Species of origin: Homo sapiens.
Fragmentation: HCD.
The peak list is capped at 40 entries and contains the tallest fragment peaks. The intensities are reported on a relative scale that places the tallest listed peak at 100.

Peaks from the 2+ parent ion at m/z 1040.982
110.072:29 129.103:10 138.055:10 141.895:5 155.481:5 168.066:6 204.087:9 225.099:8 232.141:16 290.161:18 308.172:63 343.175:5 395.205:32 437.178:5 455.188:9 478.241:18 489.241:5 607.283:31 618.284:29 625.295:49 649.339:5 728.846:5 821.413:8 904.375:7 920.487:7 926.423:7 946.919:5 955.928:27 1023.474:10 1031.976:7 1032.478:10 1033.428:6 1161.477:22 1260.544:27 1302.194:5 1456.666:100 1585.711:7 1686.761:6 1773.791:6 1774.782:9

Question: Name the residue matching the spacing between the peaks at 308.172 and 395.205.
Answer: The gap equals 87.033 and corresponds to serine (S), which has a residue mass of 87.032.

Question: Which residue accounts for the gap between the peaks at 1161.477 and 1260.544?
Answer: Gap of 99.067 observed, consistent with residue mass 99.068 for valine (V).

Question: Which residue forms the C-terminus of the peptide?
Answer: Arginine (R).

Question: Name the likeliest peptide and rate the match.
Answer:
* AVHSTEPVVQENGDEAGEGR (99%)

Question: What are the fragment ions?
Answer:
y2+	232.141
y5+	489.241
y6+	618.284
y9+	904.375
y10+	1033.428
y11+	1161.477
y12+	1260.544
y14+	1456.666
y15+	1585.711
y16+	1686.761
y17+	1773.791
y18++	955.928
b3+	308.172
b4+	395.205
b6+	625.295
b8+	821.413
b9+	920.487
y3-H2O+	343.175
y18-H2O++	946.919
b3-H2O+	290.161
b5-H2O+	478.241
b6-H2O+	607.283
precursor-H2O++	1031.976
precursor-NH3++	1032.478
internal HS	225.099
internal HSTE	455.188
imm. H	110.072
y17+ isotope	1774.782

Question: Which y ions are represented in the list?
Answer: y2, y5, y6, y9, y10, y11, y12, y14, y15, y16, y17 and y18.